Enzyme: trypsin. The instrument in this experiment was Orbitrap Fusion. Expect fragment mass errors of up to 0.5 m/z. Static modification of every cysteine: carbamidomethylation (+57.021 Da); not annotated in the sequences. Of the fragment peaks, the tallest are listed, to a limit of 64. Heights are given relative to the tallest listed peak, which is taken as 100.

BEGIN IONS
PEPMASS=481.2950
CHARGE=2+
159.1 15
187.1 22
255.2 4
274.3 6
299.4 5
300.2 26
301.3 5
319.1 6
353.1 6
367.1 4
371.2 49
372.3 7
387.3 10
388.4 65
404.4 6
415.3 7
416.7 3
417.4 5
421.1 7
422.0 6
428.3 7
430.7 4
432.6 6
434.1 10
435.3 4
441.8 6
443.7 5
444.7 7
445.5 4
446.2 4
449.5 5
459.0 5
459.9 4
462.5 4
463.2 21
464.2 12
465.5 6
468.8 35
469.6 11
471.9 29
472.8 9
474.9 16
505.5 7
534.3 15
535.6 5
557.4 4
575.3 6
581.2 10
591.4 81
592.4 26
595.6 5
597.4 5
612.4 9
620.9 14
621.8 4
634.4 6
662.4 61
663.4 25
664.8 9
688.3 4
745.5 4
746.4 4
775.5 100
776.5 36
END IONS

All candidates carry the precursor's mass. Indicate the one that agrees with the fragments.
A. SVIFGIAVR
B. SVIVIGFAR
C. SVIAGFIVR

The answer is SVIAGFIVR, option C. Count of matched b and y ions: 7 for A, 5 for B and 13 for C.

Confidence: 99%
Identified fragments:
* 775.5 = y7
* 591.4 = y5
* 388.4 = y7(2+)
* 662.4 = y6
* 371.2 = b4
* 776.5 = y7 iso1
* 592.4 = y5 iso1
* 300.2 = b3
* 663.4 = y6 iso1
* 187.1 = b2
* 534.3 = y4
* 159.1 = a2
* 387.3 = y3
* 372.3 = b4 iso1
* 428.3 = b5
* 575.3 = b6
* 274.3 = y2
* 688.3 = b7
* 557.4 = b6-H2O